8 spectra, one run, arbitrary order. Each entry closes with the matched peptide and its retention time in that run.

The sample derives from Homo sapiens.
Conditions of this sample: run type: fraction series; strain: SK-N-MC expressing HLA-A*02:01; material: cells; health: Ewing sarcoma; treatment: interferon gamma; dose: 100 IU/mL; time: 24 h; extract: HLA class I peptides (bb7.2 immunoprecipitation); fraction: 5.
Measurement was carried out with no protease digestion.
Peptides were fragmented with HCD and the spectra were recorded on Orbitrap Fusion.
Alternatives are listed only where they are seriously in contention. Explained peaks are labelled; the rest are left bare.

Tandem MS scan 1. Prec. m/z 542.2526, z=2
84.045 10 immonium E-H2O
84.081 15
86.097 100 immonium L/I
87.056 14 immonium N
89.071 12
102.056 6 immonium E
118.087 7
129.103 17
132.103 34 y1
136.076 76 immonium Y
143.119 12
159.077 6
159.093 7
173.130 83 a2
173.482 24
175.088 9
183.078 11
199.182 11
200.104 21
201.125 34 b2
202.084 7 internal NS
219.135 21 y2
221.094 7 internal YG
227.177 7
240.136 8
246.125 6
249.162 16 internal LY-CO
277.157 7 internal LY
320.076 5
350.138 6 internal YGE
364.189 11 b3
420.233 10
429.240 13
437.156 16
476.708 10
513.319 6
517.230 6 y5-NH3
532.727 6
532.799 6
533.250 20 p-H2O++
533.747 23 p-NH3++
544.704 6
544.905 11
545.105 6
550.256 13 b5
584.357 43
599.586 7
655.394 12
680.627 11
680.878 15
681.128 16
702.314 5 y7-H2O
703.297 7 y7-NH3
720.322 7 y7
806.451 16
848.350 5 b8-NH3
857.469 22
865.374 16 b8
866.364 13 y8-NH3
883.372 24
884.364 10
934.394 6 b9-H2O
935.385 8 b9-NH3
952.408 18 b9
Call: SLYGENSNSL (99%)
RT: 56.1 min

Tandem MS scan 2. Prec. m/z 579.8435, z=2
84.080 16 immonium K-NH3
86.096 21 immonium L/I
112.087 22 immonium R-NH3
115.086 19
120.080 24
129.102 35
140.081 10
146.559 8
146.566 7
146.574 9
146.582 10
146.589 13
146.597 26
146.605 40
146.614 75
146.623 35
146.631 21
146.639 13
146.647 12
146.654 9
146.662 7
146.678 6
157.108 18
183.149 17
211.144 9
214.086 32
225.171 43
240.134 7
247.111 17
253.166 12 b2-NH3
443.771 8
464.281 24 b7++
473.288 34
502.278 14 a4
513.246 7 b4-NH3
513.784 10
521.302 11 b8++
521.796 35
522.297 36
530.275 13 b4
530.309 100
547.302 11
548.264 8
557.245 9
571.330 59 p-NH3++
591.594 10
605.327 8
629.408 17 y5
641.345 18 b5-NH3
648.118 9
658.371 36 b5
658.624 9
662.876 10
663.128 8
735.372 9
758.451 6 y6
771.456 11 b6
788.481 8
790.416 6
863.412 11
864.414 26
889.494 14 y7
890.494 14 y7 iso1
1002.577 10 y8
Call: RIMEKIRNV (99%)
RT: 37.1 min

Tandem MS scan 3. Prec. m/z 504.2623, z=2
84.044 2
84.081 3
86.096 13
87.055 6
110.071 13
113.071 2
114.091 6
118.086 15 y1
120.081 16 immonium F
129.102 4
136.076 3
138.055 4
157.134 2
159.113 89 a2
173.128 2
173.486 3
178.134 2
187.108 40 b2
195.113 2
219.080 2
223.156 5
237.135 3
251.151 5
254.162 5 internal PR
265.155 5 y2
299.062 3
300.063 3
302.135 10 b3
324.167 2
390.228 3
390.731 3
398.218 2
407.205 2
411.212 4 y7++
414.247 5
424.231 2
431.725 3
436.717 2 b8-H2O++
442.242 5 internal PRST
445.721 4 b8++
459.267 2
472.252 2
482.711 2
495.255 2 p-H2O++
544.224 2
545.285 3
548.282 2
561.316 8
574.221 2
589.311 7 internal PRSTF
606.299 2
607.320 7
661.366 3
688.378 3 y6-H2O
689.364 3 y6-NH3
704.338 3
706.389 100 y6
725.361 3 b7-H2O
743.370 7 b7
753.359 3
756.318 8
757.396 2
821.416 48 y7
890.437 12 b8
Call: SVDPRSTFV (95%)
RT: 50.8 min

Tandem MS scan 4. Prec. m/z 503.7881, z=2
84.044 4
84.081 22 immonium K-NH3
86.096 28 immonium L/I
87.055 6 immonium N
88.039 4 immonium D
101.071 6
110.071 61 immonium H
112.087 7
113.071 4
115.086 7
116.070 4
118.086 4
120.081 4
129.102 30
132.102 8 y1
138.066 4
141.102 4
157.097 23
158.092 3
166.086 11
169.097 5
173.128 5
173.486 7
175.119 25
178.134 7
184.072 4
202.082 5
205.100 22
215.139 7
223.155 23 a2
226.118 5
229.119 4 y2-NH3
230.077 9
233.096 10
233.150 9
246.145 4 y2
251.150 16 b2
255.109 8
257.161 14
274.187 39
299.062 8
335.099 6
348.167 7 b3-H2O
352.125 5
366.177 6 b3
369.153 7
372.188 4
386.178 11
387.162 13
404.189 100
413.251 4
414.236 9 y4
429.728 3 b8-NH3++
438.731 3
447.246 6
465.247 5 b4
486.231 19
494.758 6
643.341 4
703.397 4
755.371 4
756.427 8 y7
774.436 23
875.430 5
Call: HLDVKPANI (99%)
RT: 40.5 min

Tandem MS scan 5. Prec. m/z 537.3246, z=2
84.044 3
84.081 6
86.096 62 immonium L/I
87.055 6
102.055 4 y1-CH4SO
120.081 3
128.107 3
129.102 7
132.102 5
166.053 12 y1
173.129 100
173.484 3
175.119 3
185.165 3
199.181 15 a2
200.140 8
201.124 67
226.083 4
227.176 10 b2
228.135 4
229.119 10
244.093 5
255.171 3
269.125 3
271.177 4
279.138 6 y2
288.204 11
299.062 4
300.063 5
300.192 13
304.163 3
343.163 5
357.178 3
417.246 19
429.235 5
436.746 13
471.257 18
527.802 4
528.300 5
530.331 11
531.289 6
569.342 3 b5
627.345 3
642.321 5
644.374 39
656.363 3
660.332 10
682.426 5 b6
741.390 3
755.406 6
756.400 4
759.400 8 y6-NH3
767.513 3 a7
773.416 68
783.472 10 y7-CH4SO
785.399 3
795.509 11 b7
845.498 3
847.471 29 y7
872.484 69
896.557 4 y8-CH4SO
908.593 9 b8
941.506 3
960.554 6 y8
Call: ILADRILLM(ox) (98%)
Looks chimeric with: SLVENIERL/2 at m/z 536.80, with 132.10 y1; 201.12 b2; 288.20 y2; 300.19 b3; 417.25 y3; 429.24 b4; 530.33 y4; 644.37 y5; 656.36 b6; 773.42 y6; 785.40 b7; 872.48 y7; 941.51 b8
RT: 72.5 min

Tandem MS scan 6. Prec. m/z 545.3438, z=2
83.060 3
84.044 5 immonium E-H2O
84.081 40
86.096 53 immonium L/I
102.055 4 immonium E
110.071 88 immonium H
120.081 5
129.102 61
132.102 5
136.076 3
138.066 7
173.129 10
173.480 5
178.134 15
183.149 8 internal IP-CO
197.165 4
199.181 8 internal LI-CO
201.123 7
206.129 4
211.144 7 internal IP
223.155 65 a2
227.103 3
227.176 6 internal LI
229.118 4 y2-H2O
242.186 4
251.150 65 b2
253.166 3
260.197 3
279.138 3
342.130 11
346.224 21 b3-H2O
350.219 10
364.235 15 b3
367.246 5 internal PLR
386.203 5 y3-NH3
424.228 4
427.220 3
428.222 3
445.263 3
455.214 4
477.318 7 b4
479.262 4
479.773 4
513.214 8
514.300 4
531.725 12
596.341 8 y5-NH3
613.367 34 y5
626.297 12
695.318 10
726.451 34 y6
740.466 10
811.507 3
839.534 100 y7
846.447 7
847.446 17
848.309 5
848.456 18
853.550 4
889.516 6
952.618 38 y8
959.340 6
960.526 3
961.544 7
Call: HLIIPLREV (99%)
RT: 65.5 min

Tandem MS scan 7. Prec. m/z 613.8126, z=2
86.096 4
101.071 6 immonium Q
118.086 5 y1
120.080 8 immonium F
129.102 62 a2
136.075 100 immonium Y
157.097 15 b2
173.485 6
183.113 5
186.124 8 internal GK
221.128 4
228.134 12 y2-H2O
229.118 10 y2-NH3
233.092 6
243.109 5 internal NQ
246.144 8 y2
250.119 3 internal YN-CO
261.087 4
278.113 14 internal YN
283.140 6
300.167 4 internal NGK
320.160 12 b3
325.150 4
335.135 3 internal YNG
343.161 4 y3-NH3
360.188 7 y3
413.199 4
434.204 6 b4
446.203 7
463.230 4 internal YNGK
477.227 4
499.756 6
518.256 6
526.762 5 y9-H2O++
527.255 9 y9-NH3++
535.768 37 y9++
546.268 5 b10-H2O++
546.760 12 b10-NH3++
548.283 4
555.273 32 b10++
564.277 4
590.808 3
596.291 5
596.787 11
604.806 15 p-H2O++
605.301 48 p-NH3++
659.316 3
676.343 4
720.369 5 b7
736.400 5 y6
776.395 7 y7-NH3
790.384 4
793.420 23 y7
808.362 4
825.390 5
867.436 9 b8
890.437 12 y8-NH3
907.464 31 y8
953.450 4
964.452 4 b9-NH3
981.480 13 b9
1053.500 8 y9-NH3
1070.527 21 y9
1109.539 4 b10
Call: GVYNGKTFNQV (99%)
RT: 44.7 min

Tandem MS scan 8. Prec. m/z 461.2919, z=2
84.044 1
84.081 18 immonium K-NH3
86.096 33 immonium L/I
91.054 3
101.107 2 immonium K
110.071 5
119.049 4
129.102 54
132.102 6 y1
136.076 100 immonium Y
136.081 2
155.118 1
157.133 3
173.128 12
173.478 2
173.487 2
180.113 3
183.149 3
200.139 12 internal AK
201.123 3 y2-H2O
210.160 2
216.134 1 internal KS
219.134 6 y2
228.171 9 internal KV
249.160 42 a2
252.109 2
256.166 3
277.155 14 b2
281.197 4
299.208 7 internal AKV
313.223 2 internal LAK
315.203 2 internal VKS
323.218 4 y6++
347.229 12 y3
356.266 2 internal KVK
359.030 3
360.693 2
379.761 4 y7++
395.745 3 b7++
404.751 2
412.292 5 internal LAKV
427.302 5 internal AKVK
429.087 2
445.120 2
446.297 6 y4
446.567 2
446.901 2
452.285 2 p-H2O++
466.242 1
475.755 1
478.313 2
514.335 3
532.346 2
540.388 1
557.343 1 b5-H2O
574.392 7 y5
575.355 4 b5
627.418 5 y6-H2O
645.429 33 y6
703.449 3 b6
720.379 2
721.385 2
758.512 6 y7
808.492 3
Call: YLAKVKSL (99%)
RT: 34.8 min